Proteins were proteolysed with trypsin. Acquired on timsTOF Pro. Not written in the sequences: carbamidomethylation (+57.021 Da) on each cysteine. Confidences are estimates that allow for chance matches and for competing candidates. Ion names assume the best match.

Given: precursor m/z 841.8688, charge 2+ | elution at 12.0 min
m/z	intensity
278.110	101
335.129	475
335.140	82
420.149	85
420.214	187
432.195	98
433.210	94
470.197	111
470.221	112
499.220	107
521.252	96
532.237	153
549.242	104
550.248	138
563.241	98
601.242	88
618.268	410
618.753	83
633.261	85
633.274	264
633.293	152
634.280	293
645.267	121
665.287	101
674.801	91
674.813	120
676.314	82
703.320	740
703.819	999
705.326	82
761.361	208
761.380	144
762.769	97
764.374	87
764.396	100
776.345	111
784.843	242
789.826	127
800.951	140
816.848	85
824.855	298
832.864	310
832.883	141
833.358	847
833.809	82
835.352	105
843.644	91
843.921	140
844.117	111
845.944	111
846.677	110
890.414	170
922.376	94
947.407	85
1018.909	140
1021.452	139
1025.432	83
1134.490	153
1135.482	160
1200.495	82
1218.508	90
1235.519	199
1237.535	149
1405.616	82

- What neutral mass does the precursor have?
  1681.723 Da, obtained as 2 × (m/z − 1.00728).

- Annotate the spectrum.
  703.819 y12^2 isotope | 833.358 precursor-NH3^2 | 703.320 y12^2 | 618.268 y10^2 | 832.864 precursor-H2O^2 | 784.843 y13^2 | 1235.519 y10 | 890.414 y7 | 532.237 b5-NH3 | 1134.490 y9 | 633.293 y5 | 761.380 y6 | 674.813 y11^2 | 776.345 y13-NH3^2 | 278.110 b2 | 433.210 y3 | 922.376 b8 | 1218.508 y10-NH3 | 335.140 b3

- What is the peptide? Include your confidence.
  NYGLTDEEKAEEER
Confidence: 99%

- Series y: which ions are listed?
  y3, y5, y6, y7, y9, y10, y11, y12 and y13.

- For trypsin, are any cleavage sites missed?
  1 left uncut: after K9.